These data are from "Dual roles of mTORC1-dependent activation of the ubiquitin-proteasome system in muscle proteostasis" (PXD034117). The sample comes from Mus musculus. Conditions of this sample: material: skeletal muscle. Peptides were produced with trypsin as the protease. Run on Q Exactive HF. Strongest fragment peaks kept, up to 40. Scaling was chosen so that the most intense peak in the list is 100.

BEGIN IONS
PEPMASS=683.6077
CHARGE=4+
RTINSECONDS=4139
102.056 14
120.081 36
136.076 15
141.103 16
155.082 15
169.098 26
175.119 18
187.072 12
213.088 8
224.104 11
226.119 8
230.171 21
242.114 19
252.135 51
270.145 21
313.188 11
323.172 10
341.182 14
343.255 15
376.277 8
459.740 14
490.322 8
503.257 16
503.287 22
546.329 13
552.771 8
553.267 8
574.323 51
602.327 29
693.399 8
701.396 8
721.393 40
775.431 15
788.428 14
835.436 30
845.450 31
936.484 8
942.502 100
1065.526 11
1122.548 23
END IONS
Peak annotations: 175.119: y1 | 503.257: y4 | 252.135: y4 2+ | 602.327: y5 | 701.396: y6 | 788.428: y7 | 845.450: y8 | 942.502: y9 | 343.255: b1 | 503.287: b2 | 574.323: b3 | 721.393: b4 | 835.436: b5 | 936.484: b6 | 1065.526: b7 | 1122.548: b8 | 546.329: a3 | 693.399: a4 | 141.103: int PA-CO | 155.082: int PG | 169.098: int PA | 187.072: int EG | 224.104: int PGS-H2O | 242.114: int PGS | 270.145: int PAT | 341.182: int PGSV | 102.056: imm. E | 120.081: imm. F | 230.171: cleaved tag
Best hit: (tmt)-IC(cam)AFNTEGVGEPATIPGSVVAQER (0.99)
Theoretical neutral mass: 2730.3850 Da; Mass error: +6.1 ppm; Explained intensity: 86%; Bond coverage: 15 of 23; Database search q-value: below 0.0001; From protein: Titin (Ttn, A2ASS6); Species: Mus musculus; Measured neutral mass: 2730.402 Da; Stretches of unproven order: V9-I15, A21-E23